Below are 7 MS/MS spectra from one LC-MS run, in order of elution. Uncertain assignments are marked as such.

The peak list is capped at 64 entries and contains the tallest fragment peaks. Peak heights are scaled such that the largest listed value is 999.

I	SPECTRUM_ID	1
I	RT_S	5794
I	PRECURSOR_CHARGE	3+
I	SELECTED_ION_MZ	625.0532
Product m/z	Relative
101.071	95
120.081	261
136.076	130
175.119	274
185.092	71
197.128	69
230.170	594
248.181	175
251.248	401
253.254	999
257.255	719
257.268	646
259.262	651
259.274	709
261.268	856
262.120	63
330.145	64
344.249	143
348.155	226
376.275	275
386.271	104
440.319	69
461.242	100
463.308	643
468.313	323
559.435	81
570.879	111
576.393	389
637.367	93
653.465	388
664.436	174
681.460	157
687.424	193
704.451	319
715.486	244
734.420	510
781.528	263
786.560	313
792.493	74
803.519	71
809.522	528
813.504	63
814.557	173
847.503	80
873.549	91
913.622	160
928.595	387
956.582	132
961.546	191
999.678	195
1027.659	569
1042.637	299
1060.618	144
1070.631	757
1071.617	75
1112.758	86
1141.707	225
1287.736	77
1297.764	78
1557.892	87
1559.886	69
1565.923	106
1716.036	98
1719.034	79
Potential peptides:
1) (+229.16)-RVPVQFNVQLSK(+229.16) (confidence 0.99)
Error: +1.4 ppm
Matched intensity: 39%
Neutral mass: 1872.138 Da
Residues whose order the peaks leave open: V2-V4
Peak identities:
- imm Q, 101.071
- imm F, 120.081
- whole tag, 230.170
- y1, 376.275
- b1, 386.271
- y2, 463.308
- b2-NH3, 468.313
- y3, 576.393
- a4, 653.465
- b4-NH3, 664.436
- b4, 681.460
- y4-NH3, 687.424
- y4, 704.451
- a5, 781.528
- b5-NH3, 792.493
- y5, 803.519
- b5, 809.522
- a6, 928.595
- b6, 956.582
- a7, 1042.637
- b7, 1070.631
- b9, 1297.764

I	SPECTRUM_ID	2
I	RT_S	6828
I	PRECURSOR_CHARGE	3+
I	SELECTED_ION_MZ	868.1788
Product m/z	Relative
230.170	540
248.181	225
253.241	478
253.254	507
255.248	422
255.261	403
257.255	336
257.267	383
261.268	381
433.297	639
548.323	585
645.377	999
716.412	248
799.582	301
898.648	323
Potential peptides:
1) (+229.16)-K(+229.16)LVVMTSTQNVQVAPN(+0.98)GK(+229.16) (confidence 0.90)
Error: +0.5 ppm
Matched intensity: 54%
Neutral mass: 2601.515 Da
Residues whose order the peaks leave open: K1-V3, M5-V13, G17-K18
Peak identities:
- whole tag, 230.170
- y2, 433.297
- y3, 548.323
- y4, 645.377
- y5, 716.412
- b3, 799.582
- b4, 898.648

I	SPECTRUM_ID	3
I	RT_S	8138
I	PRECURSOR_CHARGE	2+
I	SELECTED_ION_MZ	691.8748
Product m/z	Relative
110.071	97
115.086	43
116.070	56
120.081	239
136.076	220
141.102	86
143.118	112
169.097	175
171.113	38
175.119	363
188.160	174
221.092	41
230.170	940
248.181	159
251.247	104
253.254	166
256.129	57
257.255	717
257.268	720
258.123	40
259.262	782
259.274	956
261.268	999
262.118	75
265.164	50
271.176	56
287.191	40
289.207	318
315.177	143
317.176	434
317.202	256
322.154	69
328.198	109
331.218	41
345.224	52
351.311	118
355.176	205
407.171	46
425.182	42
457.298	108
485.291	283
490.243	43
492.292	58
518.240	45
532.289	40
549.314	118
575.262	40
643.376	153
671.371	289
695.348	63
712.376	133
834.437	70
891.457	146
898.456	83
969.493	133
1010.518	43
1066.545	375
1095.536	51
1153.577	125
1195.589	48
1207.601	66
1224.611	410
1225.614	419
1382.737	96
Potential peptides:
1) (+229.16)-SPAWYGFGLR (confidence 0.99)
Error: +0.4 ppm
Matched intensity: 41%
Neutral mass: 1381.735 Da
Residues whose order the peaks leave open: none
Peak identities:
- imm F, 120.081
- imm Y, 136.076
- y1, 175.119
- whole tag, 230.170
- internal GFG, 262.118
- y2-NH3, 271.176
- a1, 289.207
- b1, 317.202
- y3-NH3, 328.198
- y3, 345.224
- internal PAW, 355.176
- internal WYG, 407.171
- internal YGFG, 425.182
- a3, 457.298
- b3, 485.291
- y4, 492.292
- internal PAWY, 518.240
- y5-NH3, 532.289
- y5, 549.314
- internal PAWYG, 575.262
- a4, 643.376
- b4, 671.371
- y6-NH3, 695.348
- y6, 712.376
- b5, 834.437
- b6, 891.457
- y7, 898.456
- y8, 969.493
- y9, 1066.545
- b8, 1095.536
- parent, 1382.737

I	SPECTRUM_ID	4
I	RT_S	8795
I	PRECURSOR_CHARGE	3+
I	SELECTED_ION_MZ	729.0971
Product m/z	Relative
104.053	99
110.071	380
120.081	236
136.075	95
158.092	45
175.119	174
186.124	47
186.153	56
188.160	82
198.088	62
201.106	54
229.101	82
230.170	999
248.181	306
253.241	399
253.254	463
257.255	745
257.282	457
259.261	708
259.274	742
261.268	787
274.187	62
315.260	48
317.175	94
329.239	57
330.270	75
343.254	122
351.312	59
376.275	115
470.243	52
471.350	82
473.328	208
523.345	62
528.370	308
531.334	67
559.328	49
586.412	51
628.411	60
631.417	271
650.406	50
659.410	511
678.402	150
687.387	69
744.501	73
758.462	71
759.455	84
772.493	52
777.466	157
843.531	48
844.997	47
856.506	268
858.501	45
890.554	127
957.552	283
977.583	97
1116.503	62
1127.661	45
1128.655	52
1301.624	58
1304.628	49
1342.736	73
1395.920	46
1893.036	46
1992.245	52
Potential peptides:
1) (+229.16)-LTSFVISHINEQLPK(+229.16) selected as M+1 (confidence 0.99)
Matched intensity: 28%
Neutral mass: 2184.269 Da (M+1 peak)
Residues whose order the peaks leave open: T2-S3, H8-I9, N10-Q12
Peak identities:
- imm H, 110.071
- imm F, 120.081
- whole tag, 230.170
- a1, 315.260
- b1, 343.254
- y1, 376.275
- y2, 473.328
- b3, 531.334
- y3, 586.412
- a4, 650.406
- b4, 678.402
- b5-H2O, 759.455
- b5, 777.466
- b6, 890.554
- y6, 957.552
- b7, 977.583

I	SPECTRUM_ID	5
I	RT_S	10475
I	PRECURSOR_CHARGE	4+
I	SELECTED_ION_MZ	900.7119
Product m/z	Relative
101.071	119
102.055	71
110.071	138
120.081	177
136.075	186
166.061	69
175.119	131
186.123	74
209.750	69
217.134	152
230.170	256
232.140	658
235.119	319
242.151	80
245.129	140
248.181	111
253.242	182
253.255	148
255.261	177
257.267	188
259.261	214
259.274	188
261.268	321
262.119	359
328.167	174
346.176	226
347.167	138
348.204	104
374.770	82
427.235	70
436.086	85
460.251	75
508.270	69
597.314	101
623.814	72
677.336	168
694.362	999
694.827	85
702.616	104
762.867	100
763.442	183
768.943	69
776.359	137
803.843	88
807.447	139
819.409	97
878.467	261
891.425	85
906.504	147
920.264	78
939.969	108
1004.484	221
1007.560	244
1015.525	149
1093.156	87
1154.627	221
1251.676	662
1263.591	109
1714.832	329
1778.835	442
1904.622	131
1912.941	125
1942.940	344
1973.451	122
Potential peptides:
1) (+229.16)-FTMYRPESM(+15.99)YLNVELQTPFTVIPHLN(+0.98)GR (confidence 0.50)
2) (+229.16)-FTM(+15.99)YRPESMYLNVELQTPFTVIPHLN(+0.98)GR (confidence 0.45)
Neutral mass: 3598.818 Da
Peak identities for the leading candidate:
- imm Q, 101.071
- imm E, 102.055
- imm H, 110.071
- imm F, 120.081
- imm Y, 136.075
- y1, 175.119
- internal PF-CO, 217.134
- whole tag, 230.170
- y2, 232.140
- internal PH, 235.119
- internal LQ, 242.151
- internal PF, 245.129
- internal TPF-H2O, 328.167
- internal TPF, 346.176
- y3, 347.167
- internal IPH, 348.204
- y4, 460.251
- y5, 597.314
- y6-NH3, 677.336
- y6, 694.362
- b9++, 694.827
- b10++, 776.359
- y7, 807.447
- y8, 906.504
- y9, 1007.560
- y10, 1154.627
- y11, 1251.676
- b12-CH4SO, 1714.832
- b12, 1778.835

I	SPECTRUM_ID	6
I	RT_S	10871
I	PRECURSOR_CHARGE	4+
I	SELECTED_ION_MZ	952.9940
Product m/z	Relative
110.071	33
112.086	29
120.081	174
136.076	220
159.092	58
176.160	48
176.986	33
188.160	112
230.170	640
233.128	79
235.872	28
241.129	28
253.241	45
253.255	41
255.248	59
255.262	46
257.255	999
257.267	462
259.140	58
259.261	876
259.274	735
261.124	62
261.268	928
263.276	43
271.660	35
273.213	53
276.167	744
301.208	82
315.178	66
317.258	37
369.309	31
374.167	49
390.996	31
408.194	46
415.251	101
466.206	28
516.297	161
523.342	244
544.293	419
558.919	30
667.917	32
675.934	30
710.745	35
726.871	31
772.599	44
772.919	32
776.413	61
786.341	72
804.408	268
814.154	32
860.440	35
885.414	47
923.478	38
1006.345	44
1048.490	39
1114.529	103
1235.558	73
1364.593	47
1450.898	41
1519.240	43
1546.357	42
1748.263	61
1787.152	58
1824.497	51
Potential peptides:
1) (+229.16)-ANEPYFYITSK(+229.16)K(+229.16)WQEWYVYMTDTR selected as M+2 (confidence 0.90)
Matched intensity: 35%
Neutral mass: 3807.947 Da (M+2 peak)
Residues whose order the peaks leave open: P4-Y5, F6-K12, W13-Y17, Y19-D22, T23-R24
Peak identities:
- imm R-NH3, 112.086
- imm F, 120.081
- imm Y, 136.076
- imm W, 159.092
- whole tag, 230.170
- y2-NH3, 259.140
- a1, 273.213
- y2, 276.167
- b1, 301.208
- y3-NH3, 374.167
- internal PYF, 408.194
- b2, 415.251
- a3, 516.297
- b3, 544.293
- b12+++, 710.745
- a5, 776.413
- y6, 786.341
- b5, 804.408
- y7, 885.414

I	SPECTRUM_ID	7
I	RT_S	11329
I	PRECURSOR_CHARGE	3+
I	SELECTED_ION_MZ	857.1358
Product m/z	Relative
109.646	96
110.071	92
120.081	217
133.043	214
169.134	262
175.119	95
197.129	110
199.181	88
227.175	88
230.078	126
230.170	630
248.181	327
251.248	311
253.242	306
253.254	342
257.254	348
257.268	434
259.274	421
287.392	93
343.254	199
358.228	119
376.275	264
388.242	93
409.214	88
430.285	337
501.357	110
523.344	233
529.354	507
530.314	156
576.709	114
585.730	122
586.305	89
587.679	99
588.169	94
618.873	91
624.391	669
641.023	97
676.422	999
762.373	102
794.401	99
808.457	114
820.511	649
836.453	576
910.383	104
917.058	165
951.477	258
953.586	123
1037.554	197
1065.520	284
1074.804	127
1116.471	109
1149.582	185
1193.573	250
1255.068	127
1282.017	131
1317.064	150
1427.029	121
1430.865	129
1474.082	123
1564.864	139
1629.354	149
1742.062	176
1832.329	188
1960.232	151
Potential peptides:
1) (+229.16)-LSVFC(+57.02)N(+0.98)NQLILGC(+57.02)PVTFK(+229.16) (confidence 0.95)
Error: +0.2 ppm
Matched intensity: 53%
Neutral mass: 2568.386 Da
Residues whose order the peaks leave open: G12-C13, P14-V15
Peak identities:
- imm F, 120.081
- imm C(cam), 133.043
- internal PV-CO, 169.134
- internal PV, 197.129
- internal LI-CO, 199.181
- internal LI, 227.175
- internal N(+0.98)N, 230.078
- whole tag, 230.170
- b1, 343.254
- y1, 376.275
- b2, 430.285
- a3, 501.357
- y2, 523.344
- b3, 529.354
- y3, 624.391
- b4, 676.422
- a5, 808.457
- y5, 820.511
- b5, 836.453
- b6, 951.477
- y7, 1037.554
- b7, 1065.520
- b8, 1193.573

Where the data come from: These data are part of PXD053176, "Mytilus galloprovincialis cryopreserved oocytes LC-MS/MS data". The analysed material came from Mytilus galloprovincialis. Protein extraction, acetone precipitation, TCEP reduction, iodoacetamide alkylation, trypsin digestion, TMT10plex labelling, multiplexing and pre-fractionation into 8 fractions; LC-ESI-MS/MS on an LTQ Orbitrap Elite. The sample: material: oocytes; multiplexed conditions: seawater control, DMSO 1.5 M, ethylene glycol 1.5 M, each cryoprotectant with flash freezing or monitored slow freezing; fraction: 8. Digestion: trypsin. Tandem mass spectra were obtained on LTQ Orbitrap Elite.